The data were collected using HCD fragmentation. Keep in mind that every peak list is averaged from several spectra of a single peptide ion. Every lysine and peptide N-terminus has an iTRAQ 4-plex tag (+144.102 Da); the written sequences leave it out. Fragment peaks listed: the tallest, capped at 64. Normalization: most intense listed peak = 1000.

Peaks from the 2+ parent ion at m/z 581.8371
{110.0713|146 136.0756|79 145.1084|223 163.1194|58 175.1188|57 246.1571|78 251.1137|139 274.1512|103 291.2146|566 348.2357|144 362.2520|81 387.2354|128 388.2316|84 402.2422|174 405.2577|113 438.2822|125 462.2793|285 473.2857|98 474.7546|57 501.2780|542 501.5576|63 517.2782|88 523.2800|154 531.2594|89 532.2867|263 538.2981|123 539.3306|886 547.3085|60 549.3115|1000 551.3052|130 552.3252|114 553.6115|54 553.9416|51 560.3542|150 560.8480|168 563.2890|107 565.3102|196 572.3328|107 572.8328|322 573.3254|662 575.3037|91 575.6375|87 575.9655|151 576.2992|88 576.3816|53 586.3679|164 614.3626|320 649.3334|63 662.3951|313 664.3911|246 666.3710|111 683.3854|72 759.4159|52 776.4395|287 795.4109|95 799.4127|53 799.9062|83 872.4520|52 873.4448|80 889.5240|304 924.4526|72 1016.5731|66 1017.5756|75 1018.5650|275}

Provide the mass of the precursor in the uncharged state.
The calculation (m/z − 1.00728) × 2 returns 1161.660 Da.

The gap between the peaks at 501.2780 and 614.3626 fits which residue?
The match is leucine or isoleucine (L/I): gap 113.0846, residue mass 113.0841.

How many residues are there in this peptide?
It contains 8 residues.

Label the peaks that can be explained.
549.3115: y4
573.3254: precursor-NH3^2+
291.2146: y1
501.2780: b3
572.8328: precursor-H2O^2+
614.3626: b4
662.3951: y5
889.5240: y7
776.4395: y6
462.2793: y3
532.2867: y4-NH3
145.1084: tag ion
586.3679: a4
387.2354: b2
405.2577: y2
274.1512: b1
473.2857: a3
388.2316: y2-NH3
246.1571: a1
683.3854: b5-H2O
759.4159: y6-NH3
872.4520: b7

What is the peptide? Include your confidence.
ELNISGNK
Posterior probability: 0.99
Other possibilities: n/a